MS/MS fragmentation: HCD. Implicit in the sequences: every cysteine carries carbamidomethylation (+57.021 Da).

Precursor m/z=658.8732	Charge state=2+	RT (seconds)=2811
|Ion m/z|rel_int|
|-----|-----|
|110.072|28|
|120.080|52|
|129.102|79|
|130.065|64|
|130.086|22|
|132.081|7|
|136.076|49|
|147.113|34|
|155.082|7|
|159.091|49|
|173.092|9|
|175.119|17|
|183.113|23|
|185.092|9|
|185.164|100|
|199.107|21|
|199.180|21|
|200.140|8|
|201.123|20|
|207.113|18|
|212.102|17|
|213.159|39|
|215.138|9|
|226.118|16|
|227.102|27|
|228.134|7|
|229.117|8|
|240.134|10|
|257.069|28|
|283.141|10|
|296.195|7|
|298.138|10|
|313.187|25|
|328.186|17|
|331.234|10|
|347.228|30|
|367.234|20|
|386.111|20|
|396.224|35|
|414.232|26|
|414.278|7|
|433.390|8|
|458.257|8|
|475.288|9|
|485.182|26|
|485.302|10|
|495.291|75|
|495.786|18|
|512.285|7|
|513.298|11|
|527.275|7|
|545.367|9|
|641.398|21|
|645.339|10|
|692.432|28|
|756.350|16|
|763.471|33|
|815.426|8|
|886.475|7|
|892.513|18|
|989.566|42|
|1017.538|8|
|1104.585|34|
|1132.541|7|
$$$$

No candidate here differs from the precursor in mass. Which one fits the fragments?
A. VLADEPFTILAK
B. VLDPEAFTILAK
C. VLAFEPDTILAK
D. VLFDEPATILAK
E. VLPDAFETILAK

Answer: B
Matched b and y fragment ions: 6 for A, 11 for B, 6 for C, 5 for D and 6 for E.

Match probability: 0.99
Fragment annotation:
120.080	imm F
129.102	y1-H2O
130.086	y1-NH3
147.113	y1
185.164	a2
200.140	y2-H2O
201.123	y2-NH3
213.159	b2
298.138	int. PEA
328.186	b3
331.234	y3
475.288	int. FTIL
495.291	y9^2+
545.367	y5
692.432	y6
763.471	y7
892.513	y8
989.566	y9
1104.585	y10